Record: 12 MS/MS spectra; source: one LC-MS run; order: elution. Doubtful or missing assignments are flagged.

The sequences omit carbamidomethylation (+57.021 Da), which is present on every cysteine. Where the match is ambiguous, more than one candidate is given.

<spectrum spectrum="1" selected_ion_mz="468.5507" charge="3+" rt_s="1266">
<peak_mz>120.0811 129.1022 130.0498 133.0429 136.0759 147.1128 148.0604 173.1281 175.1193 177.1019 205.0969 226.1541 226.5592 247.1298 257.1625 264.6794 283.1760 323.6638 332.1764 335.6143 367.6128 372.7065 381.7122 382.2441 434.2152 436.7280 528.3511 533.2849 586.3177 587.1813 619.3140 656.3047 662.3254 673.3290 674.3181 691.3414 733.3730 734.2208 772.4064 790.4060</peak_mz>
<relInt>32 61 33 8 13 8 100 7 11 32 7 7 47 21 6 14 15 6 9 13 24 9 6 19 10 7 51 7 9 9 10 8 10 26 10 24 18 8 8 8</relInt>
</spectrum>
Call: M[+31.9898]YMEM[+15.9949]AAPGKVK (20%) or MYM[+31.9898]EM[+15.9949]AAPGKVK (15%) or something else (65%)
Observed mass: 1402.630 Da
Peak identities under the best match: 129.1022 (y(1)-H2O); 136.0759 (immonium Y); 147.1128 (y(1)); 264.6794 (y(5)^2); 528.3511 (y(5)); 587.1813 (b(4)); 734.2208 (b(5))

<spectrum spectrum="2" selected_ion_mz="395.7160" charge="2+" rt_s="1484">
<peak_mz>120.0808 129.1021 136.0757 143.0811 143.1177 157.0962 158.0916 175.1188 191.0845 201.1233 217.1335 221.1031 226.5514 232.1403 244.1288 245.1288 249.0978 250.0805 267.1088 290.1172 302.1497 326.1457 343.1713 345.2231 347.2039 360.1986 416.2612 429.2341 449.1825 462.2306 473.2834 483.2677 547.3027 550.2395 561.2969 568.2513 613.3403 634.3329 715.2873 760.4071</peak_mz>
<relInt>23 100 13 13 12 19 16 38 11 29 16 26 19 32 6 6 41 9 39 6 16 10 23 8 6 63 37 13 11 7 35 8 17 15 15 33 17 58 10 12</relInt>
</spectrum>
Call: GVSMAVAR (99%)
Modifications: none; Molecular formula: C32H59N11O10S; Theoretical neutral mass: 789.4167 Da; Matched intensity: 34%; Observed mass: 789.417 Da
Peak identities: 129.1021 (a(2)); 157.0962 (b(2)); 158.0916 (y(1)-NH3); 175.1188 (y(1)); 244.1288 (b(3)); 290.1172 (internal SMA); 345.2231 (y(3)); 416.2612 (y(4)); 547.3027 (y(5)); 634.3329 (y(6))

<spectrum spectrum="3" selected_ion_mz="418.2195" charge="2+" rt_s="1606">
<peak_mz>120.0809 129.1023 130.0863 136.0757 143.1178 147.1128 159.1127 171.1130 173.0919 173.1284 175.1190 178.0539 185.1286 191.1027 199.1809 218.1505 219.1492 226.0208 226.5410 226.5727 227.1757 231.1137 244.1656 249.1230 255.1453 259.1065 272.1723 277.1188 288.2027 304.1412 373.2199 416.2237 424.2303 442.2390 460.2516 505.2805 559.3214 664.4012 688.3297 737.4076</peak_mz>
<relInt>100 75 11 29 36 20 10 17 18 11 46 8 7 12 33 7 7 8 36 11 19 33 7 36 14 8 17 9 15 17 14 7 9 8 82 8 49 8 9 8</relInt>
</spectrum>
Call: EFVSTPR (99%)
Modifications: none; Molecular formula: C37H58N10O12; Theoretical neutral mass: 834.4236 Da; Matched intensity: 43%; Observed mass: 834.424 Da
Peak identities: 120.0809 (immonium F); 175.1190 (y(1)); 249.1230 (a(2)); 255.1453 (y(2)-NH3); 259.1065 (b(2)-H2O); 272.1723 (y(2)); 277.1188 (b(2)); 373.2199 (y(3)); 442.2390 (y(4)-H2O); 460.2516 (y(4)); 559.3214 (y(5))

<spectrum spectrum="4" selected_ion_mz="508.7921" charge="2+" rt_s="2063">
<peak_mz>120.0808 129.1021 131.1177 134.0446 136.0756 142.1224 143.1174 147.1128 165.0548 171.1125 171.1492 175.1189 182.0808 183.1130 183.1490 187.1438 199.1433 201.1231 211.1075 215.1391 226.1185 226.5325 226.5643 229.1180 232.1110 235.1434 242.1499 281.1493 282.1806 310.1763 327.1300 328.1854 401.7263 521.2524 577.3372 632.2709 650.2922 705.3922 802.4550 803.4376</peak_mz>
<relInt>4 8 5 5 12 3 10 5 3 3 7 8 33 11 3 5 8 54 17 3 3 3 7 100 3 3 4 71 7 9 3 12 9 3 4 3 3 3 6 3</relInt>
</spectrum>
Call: LTPQGPIYK (85%) or something else (15%)
Modifications: none; Molecular formula: C48H77N11O13; Theoretical neutral mass: 1015.5702 Da; Matched intensity: 12%; Observed mass: 1015.570 Da
Peak identities: 129.1021 (y(1)-H2O); 136.0756 (immonium Y); 147.1128 (y(1)); 187.1438 (a(2)); 215.1391 (b(2)); 310.1763 (y(2)); 401.7263 (y(7)^2); 577.3372 (y(5)); 705.3922 (y(6))

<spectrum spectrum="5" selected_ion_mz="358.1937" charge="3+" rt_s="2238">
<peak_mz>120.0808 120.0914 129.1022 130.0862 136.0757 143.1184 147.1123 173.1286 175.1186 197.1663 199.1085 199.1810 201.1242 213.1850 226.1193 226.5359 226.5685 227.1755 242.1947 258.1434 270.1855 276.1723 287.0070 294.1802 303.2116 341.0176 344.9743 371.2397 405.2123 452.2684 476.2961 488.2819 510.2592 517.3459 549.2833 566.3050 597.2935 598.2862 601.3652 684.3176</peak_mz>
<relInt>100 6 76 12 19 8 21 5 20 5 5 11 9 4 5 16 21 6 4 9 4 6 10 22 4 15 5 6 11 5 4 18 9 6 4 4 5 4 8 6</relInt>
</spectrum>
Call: FKISSSEFK (99%)
Modifications: none; Molecular formula: C50H77N11O15; Theoretical neutral mass: 1071.5601 Da; Matched intensity: 54%; Observed mass: 1071.559 Da
Peak identities: 120.0808 (immonium F); 129.1022 (y(1)-H2O); 130.0862 (y(1)-NH3); 147.1123 (y(1)); 276.1723 (b(2)); 294.1802 (y(2)); 371.2397 (b(3)-H2O); 405.2123 (y(3)-H2O); 476.2961 (b(4)); 510.2592 (y(4)); 597.2935 (y(5)); 684.3176 (y(6))

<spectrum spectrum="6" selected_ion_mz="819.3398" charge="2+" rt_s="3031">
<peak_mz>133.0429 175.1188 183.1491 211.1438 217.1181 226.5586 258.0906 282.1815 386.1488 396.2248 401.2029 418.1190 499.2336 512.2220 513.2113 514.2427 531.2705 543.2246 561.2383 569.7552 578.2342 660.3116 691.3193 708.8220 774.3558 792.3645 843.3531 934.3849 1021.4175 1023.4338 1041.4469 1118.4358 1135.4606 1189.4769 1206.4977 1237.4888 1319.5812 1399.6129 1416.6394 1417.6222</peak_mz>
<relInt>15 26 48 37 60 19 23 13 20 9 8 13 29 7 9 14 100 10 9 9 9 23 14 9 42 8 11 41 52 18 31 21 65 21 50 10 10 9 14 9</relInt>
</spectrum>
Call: HGGYYLEPCCPSPT (90%)
Modifications: only the fixed ones; Molecular formula: C71H100N18O23S2; Theoretical neutral mass: 1636.6650 Da; Matched intensity: 13%; Observed mass: 1636.665 Da
Peak identities: 133.0429 (immonium C(cam)); 217.1181 (y(2)); 401.2029 (y(4)); 543.2246 (y(5)-H2O); 561.2383 (y(5)); 578.2342 (b(5)); 691.3193 (b(6))

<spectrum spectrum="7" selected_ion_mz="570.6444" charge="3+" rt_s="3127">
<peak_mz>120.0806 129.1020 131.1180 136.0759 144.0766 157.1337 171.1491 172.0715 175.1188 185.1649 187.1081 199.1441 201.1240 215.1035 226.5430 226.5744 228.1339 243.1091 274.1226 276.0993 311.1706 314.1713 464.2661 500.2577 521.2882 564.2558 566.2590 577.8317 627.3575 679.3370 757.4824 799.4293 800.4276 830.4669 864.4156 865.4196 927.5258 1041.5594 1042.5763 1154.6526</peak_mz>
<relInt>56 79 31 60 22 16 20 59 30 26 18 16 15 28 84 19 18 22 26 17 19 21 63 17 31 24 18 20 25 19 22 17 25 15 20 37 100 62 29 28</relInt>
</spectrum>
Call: NGADVVINPAEKDLVR (99%)
Modifications: none; Molecular formula: C73H124N22O25; Theoretical neutral mass: 1708.9108 Da; Matched intensity: 39%; Observed mass: 1708.911 Da
Peak identities: 144.0766 (a(2)); 172.0715 (b(2)); 175.1188 (y(1)); 243.1091 (b(3)); 314.1713 (internal DVV); 464.2661 (y(8)^2); 521.2882 (y(9)^2); 577.8317 (y(10)^2); 627.3575 (y(11)^2); 830.4669 (y(7)); 927.5258 (y(8)); 1041.5594 (y(9)); 1154.6526 (y(10))

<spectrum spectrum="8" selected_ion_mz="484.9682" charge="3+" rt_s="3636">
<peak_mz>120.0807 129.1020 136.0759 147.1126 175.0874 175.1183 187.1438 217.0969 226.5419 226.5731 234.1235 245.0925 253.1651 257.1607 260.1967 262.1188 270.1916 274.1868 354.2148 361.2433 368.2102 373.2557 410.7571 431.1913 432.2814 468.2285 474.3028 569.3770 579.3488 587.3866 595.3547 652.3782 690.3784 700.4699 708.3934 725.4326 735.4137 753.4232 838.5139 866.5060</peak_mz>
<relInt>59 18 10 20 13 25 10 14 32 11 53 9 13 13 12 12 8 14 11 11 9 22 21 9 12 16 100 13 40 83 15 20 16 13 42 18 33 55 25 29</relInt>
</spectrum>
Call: LRPVEGTILTVVR (99%)
Modifications: none; Molecular formula: C65H117N19O18; Theoretical neutral mass: 1451.8824 Da; Matched intensity: 53%; Observed mass: 1451.883 Da
Peak identities: 175.1183 (y(1)); 253.1651 (b(2)-NH3); 257.1607 (y(2)-NH3); 270.1916 (b(2)); 274.1868 (y(2)); 368.2102 (b(7)-H2O^2); 373.2557 (y(3)); 474.3028 (y(4)); 569.3770 (y(5)-H2O); 587.3866 (y(5)); 595.3547 (b(5)); 652.3782 (b(6)); 700.4699 (y(6)); 725.4326 (a(7)); 735.4137 (b(7)-H2O); 753.4232 (b(7)); 838.5139 (a(8)); 866.5060 (b(8))

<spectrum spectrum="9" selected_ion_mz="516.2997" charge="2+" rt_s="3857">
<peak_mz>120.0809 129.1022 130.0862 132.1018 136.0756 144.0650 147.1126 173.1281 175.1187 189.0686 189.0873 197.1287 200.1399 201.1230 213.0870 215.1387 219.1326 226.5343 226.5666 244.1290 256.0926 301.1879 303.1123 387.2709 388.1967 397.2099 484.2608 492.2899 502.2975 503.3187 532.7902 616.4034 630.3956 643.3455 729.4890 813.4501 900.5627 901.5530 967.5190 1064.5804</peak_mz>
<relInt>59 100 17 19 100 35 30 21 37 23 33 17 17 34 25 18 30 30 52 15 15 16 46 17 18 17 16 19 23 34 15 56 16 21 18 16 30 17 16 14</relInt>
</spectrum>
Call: MGNIITAALK (99%)
Modifications: none; Molecular formula: C45H82N12O13S; Theoretical neutral mass: 1030.5845 Da; Matched intensity: 29%; Observed mass: 1030.585 Da
Peak identities: 129.1022 (y(1)-H2O); 130.0862 (y(1)-NH3); 147.1126 (y(1)); 189.0686 (b(2)); 244.1290 (internal TAA); 303.1123 (b(3)); 503.3187 (y(5)); 616.4034 (y(6)); 729.4890 (y(7))

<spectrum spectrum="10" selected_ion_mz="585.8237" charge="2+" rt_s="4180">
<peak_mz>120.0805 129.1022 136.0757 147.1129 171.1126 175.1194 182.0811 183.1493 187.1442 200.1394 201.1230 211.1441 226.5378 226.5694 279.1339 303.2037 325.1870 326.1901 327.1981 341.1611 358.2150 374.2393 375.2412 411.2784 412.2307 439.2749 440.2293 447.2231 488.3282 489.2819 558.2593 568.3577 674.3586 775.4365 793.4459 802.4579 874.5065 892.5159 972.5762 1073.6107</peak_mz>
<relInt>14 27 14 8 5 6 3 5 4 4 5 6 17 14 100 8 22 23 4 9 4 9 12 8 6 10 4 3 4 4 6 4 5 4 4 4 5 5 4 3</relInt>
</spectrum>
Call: KLSYTISVPY (80%) or something else (20%)
Observed mass: 1169.633 Da
Peak identities: 136.0757 (immonium Y); 182.0811 (y(1)); 279.1339 (y(2)); 447.2231 (y(4)-H2O); 775.4365 (b(7)-H2O); 793.4459 (b(7)); 874.5065 (b(8)-H2O); 892.5159 (b(8))

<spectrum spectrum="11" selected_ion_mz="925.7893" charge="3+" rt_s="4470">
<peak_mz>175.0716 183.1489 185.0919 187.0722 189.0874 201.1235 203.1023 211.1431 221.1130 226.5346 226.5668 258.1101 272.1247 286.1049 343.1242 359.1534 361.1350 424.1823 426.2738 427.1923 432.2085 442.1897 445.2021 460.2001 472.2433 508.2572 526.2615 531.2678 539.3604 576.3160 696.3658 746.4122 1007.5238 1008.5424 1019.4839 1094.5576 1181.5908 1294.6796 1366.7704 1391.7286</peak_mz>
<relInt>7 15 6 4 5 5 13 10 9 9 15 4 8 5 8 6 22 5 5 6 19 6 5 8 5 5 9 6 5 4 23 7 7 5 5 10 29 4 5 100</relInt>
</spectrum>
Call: AGTNTVATTTTDETGKASFSNVLLSSTT (60%) or something else (40%)
Observed mass: 2774.346 Da
Peak identities: 203.1023 (y(2)-H2O); 221.1130 (y(2)); 427.1923 (b(5)-H2O); 445.2021 (b(5)); 508.2572 (y(5)); 526.2615 (b(6)-H2O); 1019.4839 (b(11))

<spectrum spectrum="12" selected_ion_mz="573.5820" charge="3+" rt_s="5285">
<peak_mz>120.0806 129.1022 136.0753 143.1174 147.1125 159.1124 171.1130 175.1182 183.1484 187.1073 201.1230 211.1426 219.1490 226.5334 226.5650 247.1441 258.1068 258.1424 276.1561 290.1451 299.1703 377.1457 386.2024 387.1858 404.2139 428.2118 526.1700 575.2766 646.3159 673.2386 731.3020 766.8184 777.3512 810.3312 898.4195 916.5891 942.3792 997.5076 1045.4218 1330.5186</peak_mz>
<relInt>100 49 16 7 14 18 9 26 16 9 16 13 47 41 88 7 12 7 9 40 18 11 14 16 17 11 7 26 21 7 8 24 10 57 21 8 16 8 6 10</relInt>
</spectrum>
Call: VSAEDFEAAMAGLDDR with a sodium ion in place of a proton (+21.982 Da); the site is not settled (90%)
Observed mass: 1717.724 Da
Peak identities: 120.0806 (immonium F); 143.1174 (internal GL-CO); 159.1124 (a(2)); 171.1130 (internal GL); 175.1182 (y(1)); 187.1073 (b(2)); 258.1424 (b(3)); 290.1451 (y(2)); 387.1858 (b(4)); 575.2766 (y(5)); 646.3159 (y(6)); 731.3020 (y(13)^2); 766.8184 (y(14)^2); 777.3512 (y(7)); 810.3312 (y(15)^2); 942.3792 (b(9))

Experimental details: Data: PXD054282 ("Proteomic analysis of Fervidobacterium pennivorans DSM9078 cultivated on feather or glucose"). The sample was sourced from Fervidobacterium pennivorans DSM 9078. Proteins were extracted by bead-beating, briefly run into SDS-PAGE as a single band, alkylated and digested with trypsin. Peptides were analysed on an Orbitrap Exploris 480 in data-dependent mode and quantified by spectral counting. Recorded for this sample: strain: DSM 9078; genome: CP003260. The peptides come from proteins digested with trypsin. The data come from Orbitrap Exploris 480.